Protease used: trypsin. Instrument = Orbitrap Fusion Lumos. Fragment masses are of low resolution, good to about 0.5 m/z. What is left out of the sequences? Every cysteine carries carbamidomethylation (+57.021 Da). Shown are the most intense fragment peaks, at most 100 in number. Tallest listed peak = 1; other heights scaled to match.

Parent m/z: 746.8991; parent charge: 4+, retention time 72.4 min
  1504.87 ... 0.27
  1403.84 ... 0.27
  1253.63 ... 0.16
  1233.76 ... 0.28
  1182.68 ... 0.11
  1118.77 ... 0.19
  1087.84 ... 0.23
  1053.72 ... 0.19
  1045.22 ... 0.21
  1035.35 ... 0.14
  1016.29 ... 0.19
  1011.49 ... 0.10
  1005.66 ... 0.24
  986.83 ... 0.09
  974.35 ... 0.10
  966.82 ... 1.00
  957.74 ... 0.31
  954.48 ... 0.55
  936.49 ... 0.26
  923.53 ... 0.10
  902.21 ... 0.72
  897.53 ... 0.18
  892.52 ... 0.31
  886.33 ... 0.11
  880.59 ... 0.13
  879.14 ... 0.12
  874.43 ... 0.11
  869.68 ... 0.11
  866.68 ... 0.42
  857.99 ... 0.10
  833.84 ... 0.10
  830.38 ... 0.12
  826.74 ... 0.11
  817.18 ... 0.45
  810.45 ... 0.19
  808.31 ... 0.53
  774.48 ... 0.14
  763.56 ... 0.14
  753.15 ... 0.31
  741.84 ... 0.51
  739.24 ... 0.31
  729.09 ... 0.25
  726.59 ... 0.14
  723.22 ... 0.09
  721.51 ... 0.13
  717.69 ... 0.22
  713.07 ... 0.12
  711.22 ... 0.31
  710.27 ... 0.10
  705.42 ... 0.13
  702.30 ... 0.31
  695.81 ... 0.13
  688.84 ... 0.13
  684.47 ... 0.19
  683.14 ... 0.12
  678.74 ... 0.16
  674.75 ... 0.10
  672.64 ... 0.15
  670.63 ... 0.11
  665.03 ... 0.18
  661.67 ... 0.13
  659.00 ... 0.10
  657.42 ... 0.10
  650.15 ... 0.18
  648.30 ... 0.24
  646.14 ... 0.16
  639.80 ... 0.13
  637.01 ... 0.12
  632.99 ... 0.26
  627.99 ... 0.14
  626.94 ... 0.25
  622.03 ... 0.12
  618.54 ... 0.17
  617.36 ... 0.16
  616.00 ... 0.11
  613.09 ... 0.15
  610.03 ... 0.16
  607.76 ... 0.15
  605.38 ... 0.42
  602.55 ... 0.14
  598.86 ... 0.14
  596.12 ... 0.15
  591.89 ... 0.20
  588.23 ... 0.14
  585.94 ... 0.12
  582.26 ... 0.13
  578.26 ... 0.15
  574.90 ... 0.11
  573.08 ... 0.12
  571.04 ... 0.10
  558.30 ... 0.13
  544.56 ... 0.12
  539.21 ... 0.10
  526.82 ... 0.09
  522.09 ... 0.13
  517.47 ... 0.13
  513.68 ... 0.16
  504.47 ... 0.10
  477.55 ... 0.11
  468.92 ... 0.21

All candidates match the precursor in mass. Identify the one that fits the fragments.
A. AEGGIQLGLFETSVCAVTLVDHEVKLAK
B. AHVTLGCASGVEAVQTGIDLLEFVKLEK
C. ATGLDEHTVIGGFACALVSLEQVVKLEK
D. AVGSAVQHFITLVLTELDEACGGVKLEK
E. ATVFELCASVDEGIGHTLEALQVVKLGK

B, which is AHVTLGCASGVEAVQTGIDLLEFVKLEK. Count the b and y ions that match: 6 for A, 33 for B, 6 for C, 9 for D and 5 for E.

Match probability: 0.99
What each peak is: y(4) (517.47) | b(12) 2+ (591.89) | b(7) (739.24) | y(13) 2+ (753.15) | y(6) (763.56) | b(8) (810.45) | y(14) 2+ (817.18) | y(15) 2+ (866.68) | y(7) (892.52) | b(9) (897.53) | y(16) 2+ (902.21) | b(10)-H2O (936.49) | b(10) (954.48) | y(17)-H2O 2+ (957.74) | y(17) 2+ (966.82) | y(8) (1005.66) | y(18) 2+ (1016.29) | y(9) (1118.77) | b(12) (1182.68) | y(10) (1233.76) | b(13) (1253.63) | y(12) (1403.84) | y(13) (1504.87)